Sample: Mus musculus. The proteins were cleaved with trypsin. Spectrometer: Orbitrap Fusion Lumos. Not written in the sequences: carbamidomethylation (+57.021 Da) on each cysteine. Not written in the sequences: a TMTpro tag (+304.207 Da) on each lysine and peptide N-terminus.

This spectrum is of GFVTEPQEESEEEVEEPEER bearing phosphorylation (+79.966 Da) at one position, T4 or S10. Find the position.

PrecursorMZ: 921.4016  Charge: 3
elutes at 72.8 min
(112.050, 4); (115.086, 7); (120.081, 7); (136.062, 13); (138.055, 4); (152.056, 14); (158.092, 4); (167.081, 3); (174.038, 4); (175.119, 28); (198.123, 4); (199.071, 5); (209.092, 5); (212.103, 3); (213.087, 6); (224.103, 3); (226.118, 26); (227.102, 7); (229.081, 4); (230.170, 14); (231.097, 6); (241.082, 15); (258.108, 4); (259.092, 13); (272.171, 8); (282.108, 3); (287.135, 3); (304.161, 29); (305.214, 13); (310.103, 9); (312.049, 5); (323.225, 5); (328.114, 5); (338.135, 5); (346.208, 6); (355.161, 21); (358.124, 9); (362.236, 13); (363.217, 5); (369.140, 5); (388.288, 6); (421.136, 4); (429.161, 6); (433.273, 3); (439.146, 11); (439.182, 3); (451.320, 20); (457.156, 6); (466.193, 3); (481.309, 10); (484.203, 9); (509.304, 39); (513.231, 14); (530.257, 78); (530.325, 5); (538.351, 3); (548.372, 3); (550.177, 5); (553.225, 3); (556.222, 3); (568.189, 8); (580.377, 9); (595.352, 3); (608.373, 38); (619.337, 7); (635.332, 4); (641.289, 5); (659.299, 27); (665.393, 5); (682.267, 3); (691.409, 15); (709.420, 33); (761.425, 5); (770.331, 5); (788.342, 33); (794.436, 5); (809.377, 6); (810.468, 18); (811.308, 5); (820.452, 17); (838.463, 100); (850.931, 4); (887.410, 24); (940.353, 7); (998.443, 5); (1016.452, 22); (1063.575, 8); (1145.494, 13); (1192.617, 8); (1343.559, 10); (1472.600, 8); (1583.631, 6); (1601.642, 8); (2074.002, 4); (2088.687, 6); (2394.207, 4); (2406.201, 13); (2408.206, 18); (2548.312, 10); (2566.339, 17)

The evidence from b4 at 709.420, b5 at 838.463 and b7 at 1063.575 fits S10 and not T4. The modified site is S10, giving GFVTEPQEES[Phospho]EEEVEEPEER.

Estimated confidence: firm, 99%
Marked peaks:
120.081: immonium F
158.092: y1-17
175.119: y1
198.123: internal PQ-28
209.092: internal EP-18
213.087: internal TE-18
226.118: internal PQ
227.102: internal EP
231.097: internal TE
241.082: internal EE-18
258.108: internal QE
259.092: internal EE
287.135: y2-17
304.161: y2
305.214: tag ion
355.161: internal EPQ
362.236: b1
481.309: a2
484.203: internal EPQE
509.304: b2
513.231: y4-17
530.257: y4
580.377: a3
608.373: b3
641.289: y5-18
659.299: y5
691.409: b4-18
709.420: b4
770.331: y6-18
788.342: y6
810.468: a5
820.452: b5-18
838.463: b5
887.410: y7
998.443: y8-18
1016.452: y8
1063.575: b7
1145.494: y9
1192.617: b8
1343.559: y11-98
1472.600: y12-98
1601.642: y13-98